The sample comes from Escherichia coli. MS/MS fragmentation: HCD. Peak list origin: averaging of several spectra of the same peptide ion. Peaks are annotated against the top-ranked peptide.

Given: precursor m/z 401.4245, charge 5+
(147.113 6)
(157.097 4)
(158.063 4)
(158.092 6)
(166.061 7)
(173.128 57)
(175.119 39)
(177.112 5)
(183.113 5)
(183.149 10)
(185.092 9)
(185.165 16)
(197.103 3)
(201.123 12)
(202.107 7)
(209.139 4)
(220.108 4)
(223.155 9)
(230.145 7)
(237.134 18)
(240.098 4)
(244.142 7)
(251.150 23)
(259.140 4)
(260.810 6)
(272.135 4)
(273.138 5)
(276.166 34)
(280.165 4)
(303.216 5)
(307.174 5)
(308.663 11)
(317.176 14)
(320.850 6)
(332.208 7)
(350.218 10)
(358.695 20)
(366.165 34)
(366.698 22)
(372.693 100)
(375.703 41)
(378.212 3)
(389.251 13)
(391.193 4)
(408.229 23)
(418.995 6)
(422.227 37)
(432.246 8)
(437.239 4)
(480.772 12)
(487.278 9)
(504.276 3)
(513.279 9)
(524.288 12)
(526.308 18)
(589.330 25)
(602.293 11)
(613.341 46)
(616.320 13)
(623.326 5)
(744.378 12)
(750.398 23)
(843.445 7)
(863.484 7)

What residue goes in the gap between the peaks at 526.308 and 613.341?
The peaks are 87.033 apart, matching serine (S) with residue mass 87.032.

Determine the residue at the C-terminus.
R, that is, arginine.

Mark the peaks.
175.119 [y1] | 276.166 [y2] | 389.251 [y3] | 526.308 [y4] | 613.341 [y5] | 307.174 [y5^2] | 750.398 [y6] | 375.703 [y6^2] | 863.484 [y7] | 432.246 [y7^2] | 480.772 [y8^2] | 320.850 [y8^3] | 524.288 [y9^2] | 251.150 [b2] | 350.218 [b3] | 487.278 [b4] | 244.142 [b4^2] | 616.320 [b5] | 308.663 [b5^2] | 744.378 [b6] | 372.693 [b6^2] | 843.445 [b7] | 422.227 [b7^2] | 158.092 [y1-17] | 259.140 [y2-17] | 366.698 [y6-18^2] | 332.208 [b3-18] | 513.279 [b9-18^2] | 223.155 [a2] | 157.097 [internal SP-28] | 173.128 [internal IS-28] | 183.113 [internal IS-18] | 185.092 [internal SP] | 201.123 [internal IS] | 209.139 [internal VH-28] | 237.134 [internal VH]

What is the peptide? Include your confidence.
1) HLVHEQVISPLHSHLTR (confidence 99%)

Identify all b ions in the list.
b2, b3, b4, b5, b6 and b7.

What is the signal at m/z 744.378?
The peak at m/z 744.378 is assigned to b6, which represents the first 6 residues (HLVHEQ), charge 1+.